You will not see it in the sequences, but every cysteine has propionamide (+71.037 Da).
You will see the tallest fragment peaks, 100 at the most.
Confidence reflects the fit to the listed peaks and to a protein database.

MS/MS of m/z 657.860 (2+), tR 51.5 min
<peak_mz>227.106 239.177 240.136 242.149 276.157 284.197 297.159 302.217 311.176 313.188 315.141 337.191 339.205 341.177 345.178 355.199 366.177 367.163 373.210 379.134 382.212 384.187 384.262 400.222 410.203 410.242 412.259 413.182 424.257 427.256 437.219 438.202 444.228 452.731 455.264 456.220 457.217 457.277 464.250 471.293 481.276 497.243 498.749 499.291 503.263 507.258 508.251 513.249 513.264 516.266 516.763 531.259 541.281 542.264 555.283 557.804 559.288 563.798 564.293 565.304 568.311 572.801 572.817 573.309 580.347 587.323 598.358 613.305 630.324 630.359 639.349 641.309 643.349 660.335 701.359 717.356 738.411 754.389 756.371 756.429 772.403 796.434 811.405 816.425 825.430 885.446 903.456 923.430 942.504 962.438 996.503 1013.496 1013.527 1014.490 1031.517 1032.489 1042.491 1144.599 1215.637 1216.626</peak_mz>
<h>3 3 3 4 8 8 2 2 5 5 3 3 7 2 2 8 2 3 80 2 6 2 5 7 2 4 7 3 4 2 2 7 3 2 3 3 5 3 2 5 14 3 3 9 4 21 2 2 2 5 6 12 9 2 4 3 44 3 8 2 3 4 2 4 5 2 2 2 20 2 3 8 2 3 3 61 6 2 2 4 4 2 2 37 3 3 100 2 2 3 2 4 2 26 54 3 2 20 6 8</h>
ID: VAIQSVSAWPEK, 99%
Modifications: none | Elemental formula: C60H95N15O18 | Monoisotopic mass: 1313.6980 Da | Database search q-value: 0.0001 | Protein match: Cytosolic non-specific dipeptidase (CNDP2, Q96KP4) | Protein positions: 26-37 | Measured neutral mass: 1313.705 Da | Specificity: one end was not made by the enzyme
Identified fragments:
- y8, 903.456
- y3, 373.210
- y6, 717.356
- y9, 1031.517
- y4, 559.288
- y7, 816.425
- y9-NH3, 1014.490
- y9-H2O(2+), 507.258
- y5, 630.324
- y10, 1144.599
- b5-H2O, 481.276
- y4-H2O, 541.281
- b5, 499.291
- y2, 276.157
- y10-NH3(2+), 564.293
- y3-H2O, 355.199
- b3, 284.197
- b4, 412.259
- internal AIQS, 400.222
- b8-H2O, 738.411
- y9(2+) isotope, 516.763
- y11, 1215.637
- internal AIQ, 313.188
- y9(2+), 516.266
- a4, 384.262
- b6-H2O, 580.347
- a5, 471.293
- y10(2+), 572.801
- internal IQ, 242.149
- b8, 756.429
- internal WPE, 413.182
- y8-H2O, 885.446
- internal VSAW, 444.228
- y10-H2O(2+), 563.798
- y4-NH3, 542.264
- b6, 598.358
- b9, 942.504
- internal SVSA, 345.178

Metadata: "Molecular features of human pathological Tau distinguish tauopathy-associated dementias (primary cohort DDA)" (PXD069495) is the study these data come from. Organism of origin: Homo sapiens. Recorded for this sample: material: cerebral cortex; clinical group: Alzheimer disease; extract: sarkosyl-insoluble fraction. Proteins were subjected to digestion with trypsin. Instrument: timsTOF Pro.